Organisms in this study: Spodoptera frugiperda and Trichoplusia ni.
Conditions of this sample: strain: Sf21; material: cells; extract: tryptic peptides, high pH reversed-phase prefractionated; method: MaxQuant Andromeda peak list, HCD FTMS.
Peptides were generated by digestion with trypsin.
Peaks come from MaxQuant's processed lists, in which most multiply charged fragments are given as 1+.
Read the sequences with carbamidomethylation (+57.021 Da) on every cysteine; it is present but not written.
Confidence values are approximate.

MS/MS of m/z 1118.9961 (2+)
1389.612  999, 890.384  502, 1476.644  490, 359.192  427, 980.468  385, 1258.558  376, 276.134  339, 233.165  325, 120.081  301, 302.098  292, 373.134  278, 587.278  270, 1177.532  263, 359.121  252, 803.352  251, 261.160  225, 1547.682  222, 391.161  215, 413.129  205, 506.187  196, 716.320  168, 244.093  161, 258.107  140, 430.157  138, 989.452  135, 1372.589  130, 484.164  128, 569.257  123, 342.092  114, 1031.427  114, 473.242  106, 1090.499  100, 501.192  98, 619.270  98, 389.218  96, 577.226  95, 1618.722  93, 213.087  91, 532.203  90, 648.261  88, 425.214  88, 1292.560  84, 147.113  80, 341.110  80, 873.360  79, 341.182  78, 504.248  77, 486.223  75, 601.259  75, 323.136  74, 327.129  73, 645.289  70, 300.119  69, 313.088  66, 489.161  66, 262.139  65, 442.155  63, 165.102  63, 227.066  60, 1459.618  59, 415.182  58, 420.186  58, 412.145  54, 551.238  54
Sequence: IFQDDAASPDSTVSSENNPDK
Confidence: 99%
Monoisotopic mass: 2235.9768 Da
Precursor mass error: +0.4 ppm
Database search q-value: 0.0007
Precursor neutral mass: 2235.978 Da
Assignments:
1389.612	y13
890.384	y8
1476.644	y14
359.192	y3
276.134	int(FQ)
233.165	a2
120.081	immonium F
302.098	int(DDA)
373.134	int(DDAA)
587.278	y5
1177.532	y11
359.121	int(QDD)
803.352	y7
261.160	b2
1547.682	y15
391.161	int(FQD)
506.187	int(FQDD)
716.320	y6
244.093	int(QD)
258.107	int(DAA)
430.157	int(QDDA)
989.452	y9
1372.589	y13-NH3
1090.499	y10
619.270	b5
389.218	b3
1618.722	y16
213.087	int(PD)
1292.560	y12
147.113	y1
873.360	y8-NH3
341.182	y3-H2O
504.248	b4
601.259	b5-H2O
327.129	int(NPD)
300.119	int(SPD)
262.139	y2
1459.618	y14-NH3